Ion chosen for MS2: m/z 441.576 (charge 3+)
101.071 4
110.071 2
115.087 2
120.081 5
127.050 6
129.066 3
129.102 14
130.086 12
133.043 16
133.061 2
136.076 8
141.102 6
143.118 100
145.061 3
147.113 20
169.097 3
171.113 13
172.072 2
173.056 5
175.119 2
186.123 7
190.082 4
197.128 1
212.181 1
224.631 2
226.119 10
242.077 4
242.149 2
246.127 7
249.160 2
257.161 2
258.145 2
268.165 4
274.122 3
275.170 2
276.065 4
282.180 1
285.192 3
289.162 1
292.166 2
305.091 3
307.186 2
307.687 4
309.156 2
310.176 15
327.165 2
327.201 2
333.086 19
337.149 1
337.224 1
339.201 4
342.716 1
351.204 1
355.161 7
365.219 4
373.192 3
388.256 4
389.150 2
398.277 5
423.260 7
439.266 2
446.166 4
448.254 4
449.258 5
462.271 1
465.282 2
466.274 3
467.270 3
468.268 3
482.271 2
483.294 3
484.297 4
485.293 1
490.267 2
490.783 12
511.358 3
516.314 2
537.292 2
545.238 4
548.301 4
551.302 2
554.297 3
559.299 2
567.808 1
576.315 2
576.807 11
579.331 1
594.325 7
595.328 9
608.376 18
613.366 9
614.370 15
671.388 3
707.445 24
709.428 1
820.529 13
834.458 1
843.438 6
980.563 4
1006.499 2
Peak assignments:
129.102	y1-H2O
130.086	y1-NH3
133.043	imm(C(cam))
136.076	imm(Y)
143.118	a2
145.061	int. GD-CO
147.113	y1
171.113	b2
173.056	int. GD
246.127	int. C[+57.0215]L-CO
274.122	int. C[+57.0215]L
276.065	int. DC[+57.0215]
285.192	int. VK[+57.0215]
292.166	y2-H2O
310.176	y2
333.086	int. GDC[+57.0215]
373.192	int. C[+57.0215]LV
389.150	int. DC[+57.0215]L
398.277	int. LVK[+57.0215]
423.260	y3
462.271	int. K[+57.0215]IY
482.271	y7-NH3^2
490.783	y7^2
511.358	int. LVK[+57.0215]I
548.301	y8^2
567.808	y9-H2O^2
576.807	y9^2
608.376	y4
707.445	y5
820.529	y6
980.563	y7
Proposed peptide: GLGDC[+57.0215]LVK[+57.0215]IYK
Assignment confidence: 0.75
Other candidates: something else 0.25
Precursor neutral mass: 1321.706 Da

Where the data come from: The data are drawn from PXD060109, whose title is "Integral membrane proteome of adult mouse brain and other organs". Taxon: Mus musculus. Label-free quantitative proteomics of integral membrane fractions from brain and other organs of adult wild-type mice, used to compare the abundance of calcium transport systems (PMCA, NCX, SERCA) across tissues. There is one run per tissue. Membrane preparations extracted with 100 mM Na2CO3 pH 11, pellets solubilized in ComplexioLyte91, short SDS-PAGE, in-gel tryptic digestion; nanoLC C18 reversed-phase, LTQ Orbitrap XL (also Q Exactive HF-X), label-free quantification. Sample details: genotype: wild type; material: forebrain; extract: integral membrane fraction (carbonate-extracted); time: adult. Enzyme: trypsin.